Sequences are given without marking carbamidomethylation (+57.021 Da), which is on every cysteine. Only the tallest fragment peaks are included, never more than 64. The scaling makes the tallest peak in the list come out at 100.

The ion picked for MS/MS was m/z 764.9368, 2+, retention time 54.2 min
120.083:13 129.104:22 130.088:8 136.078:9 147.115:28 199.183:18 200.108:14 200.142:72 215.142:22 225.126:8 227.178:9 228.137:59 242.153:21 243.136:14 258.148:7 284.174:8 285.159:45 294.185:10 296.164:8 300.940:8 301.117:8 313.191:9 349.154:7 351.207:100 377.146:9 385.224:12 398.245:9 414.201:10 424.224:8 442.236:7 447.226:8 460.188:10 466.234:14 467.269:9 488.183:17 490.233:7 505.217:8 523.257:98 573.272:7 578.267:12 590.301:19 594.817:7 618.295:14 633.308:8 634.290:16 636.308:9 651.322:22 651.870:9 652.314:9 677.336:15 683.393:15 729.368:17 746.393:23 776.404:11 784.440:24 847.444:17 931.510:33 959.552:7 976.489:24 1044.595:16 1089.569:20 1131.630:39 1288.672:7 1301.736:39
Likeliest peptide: NIGLSLFTGQITHK (secure)
Mods: none
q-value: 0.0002
Precursor neutral mass: 1527.859 Da
Identified fragments: 147.115 (y1+), 284.174 (y2+), 385.224 (y3+), 683.393 (y6+), 784.440 (y7+), 931.510 (y8+), 1044.595 (y9+), 1131.630 (y10+), 1301.736 (y12+), 228.137 (b2+), 285.159 (b3+), 398.245 (b4+), 129.104 (y1-H2O+), 130.088 (y1-NH3+), 467.269 (b5-H2O+), 200.142 (a2+), 258.148 (int GLS), 120.083 (immonium F)
Probable co-eluting peptide: EIAQLEAVVMNEGK (2+), giving 243.136 (b2+), 442.236 (b4+), 447.226 (y4+), 578.267 (y5+), 677.336 (y6+), 776.404 (y7+), 847.444 (y8+), 976.489 (y9+), 1089.569 (y10+), 1288.672 (y12+)

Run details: Sample details: material: bacterial cells; medium: meat simulation medium; time: exponential growth phase. The protein sample was treated with trypsin for digestion. MS instrument: Q Exactive HF-X | fragmentation: HCD.